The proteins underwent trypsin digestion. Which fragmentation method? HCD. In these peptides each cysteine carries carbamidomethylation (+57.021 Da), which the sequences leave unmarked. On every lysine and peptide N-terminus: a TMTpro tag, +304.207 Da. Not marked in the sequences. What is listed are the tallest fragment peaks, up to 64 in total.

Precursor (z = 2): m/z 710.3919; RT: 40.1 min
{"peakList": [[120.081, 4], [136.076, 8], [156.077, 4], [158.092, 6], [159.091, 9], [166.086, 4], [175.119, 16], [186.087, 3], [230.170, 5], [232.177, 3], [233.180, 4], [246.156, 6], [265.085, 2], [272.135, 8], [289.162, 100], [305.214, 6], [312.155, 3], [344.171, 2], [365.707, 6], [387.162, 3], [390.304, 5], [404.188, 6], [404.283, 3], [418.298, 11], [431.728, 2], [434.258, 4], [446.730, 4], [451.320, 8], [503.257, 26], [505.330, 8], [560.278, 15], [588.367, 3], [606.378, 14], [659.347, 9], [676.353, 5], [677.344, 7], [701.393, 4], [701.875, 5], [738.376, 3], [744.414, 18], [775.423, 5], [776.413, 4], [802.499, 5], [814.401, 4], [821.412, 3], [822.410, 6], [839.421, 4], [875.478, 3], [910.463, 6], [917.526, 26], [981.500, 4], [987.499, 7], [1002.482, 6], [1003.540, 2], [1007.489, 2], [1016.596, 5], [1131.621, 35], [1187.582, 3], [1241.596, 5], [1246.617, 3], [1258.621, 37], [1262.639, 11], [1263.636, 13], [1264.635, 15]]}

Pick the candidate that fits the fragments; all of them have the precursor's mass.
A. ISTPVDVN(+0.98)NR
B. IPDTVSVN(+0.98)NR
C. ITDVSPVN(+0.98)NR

A = ISTPVDVN(+0.98)NR.

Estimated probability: 0.99
Fragment annotation: 158.092 is y1-NH3 | 175.119 is y1 | 272.135 is y2-NH3 | 289.162 is y2 | 305.214 is intact tag | 312.155 is internal PVD | 387.162 is y3-NH3 | 390.304 is a1 | 404.188 is y3 | 418.298 is b1 | 503.257 is y4 | 505.330 is b2 | 588.367 is b3-H2O | 606.378 is b3 | 701.393 is precursor-H2O^2 | 701.875 is precursor-NH3^2 | 802.499 is b5 | 814.401 is y7 | 917.526 is b6 | 1002.482 is y9 | 1016.596 is b7 | 1131.621 is b8